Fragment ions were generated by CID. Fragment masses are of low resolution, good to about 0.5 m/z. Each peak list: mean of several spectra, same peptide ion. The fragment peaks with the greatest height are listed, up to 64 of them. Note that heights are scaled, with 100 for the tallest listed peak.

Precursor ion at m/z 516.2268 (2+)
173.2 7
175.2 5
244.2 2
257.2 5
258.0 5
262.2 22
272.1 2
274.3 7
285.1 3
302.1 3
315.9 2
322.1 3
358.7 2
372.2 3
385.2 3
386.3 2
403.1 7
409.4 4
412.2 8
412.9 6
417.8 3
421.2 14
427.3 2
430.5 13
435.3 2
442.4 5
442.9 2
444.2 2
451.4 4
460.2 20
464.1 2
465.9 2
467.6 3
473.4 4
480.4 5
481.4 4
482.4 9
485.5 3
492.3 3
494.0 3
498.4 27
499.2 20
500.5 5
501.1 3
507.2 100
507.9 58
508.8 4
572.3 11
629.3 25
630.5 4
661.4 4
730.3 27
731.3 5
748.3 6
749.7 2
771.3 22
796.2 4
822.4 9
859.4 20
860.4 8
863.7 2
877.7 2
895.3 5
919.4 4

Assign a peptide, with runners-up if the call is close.
- TAETGYM(+15.99)SR, very high

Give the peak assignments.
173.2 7 b2
175.2 5 y1
244.2 2 y2-H2O
257.2 5 unassigned
258.0 5 unassigned
262.2 22 y2
272.1 2 unassigned
274.3 7 unassigned
285.1 3 unassigned
302.1 3 b3
315.9 2 unassigned
322.1 3 unassigned
358.7 2 unassigned
372.2 3 unassigned
385.2 3 b4-H2O
386.3 2 unassigned
403.1 7 unassigned
409.4 4 unassigned
412.2 8 unassigned
412.9 6 unassigned
417.8 3 unassigned
421.2 14 y7-H2O^2
427.3 2 unassigned
430.5 13 y7^2
435.3 2 unassigned
442.4 5 unassigned
442.9 2 unassigned
444.2 2 unassigned
451.4 4 unassigned
460.2 20 b5
464.1 2 unassigned
465.9 2 unassigned
467.6 3 unassigned
473.4 4 unassigned
480.4 5 unassigned
481.4 4 unassigned
482.4 9 unassigned
485.5 3 unassigned
492.3 3 unassigned
494.0 3 unassigned
498.4 27 unassigned
499.2 20 unassigned
500.5 5 unassigned
501.1 3 unassigned
507.2 100 p-H2O^2
507.9 58 unassigned
508.8 4 unassigned
572.3 11 y4
629.3 25 y5
630.5 4 unassigned
661.4 4 unassigned
730.3 27 y6
731.3 5 y6 isotope
748.3 6 unassigned
749.7 2 unassigned
771.3 22 unassigned
796.2 4 unassigned
822.4 9 unassigned
859.4 20 y7
860.4 8 y7 isotope
863.7 2 unassigned
877.7 2 unassigned
895.3 5 unassigned
919.4 4 unassigned

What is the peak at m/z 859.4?
m/z 859.4 represents y7, namely the last 7 residues (ETGYMSR), charge 1+.

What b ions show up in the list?
b2, b3 and b5.

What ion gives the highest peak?
m/z 507.2 = p-H2O^2; the whole peptide after loss of water.